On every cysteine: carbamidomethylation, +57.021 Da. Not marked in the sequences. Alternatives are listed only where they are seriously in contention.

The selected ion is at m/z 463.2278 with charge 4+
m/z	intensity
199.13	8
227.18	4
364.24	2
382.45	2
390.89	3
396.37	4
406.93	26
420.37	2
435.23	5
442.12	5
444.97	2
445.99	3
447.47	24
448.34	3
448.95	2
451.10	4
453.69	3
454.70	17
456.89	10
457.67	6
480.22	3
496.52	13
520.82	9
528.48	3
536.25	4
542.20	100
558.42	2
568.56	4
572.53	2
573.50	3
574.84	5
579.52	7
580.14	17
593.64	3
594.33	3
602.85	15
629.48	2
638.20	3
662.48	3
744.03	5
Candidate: LLHYHMKYFHGM(+15.99)EK, probable; or LLHYHM(+15.99)KYFHGMEK, unlikely
Modified residues: oxidation on M12
Elemental formula: C86H124N22O20S2
Monoisotopic mass: 1848.8804 Da
Precursor mass error: +0.9 ppm
Explained intensity: 41%
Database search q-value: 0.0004
Peak labels, assuming the first: y4+ at 480.22, y8++ at 528.48, y10++ at 662.48, y11++ at 744.03, y11+++ at 496.52, y12+++ at 542.20, b2+ at 227.18, b3+ at 364.24, a2+ at 199.13

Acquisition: Sample details: run type: standard; material: synthetic tryptic peptide pool. The peptide ions were fragmented by CID; the mass spectrometer was Orbitrap Fusion ETD. MS2 resolution: low (0.5 m/z tolerance). The peptides are synthetic standards.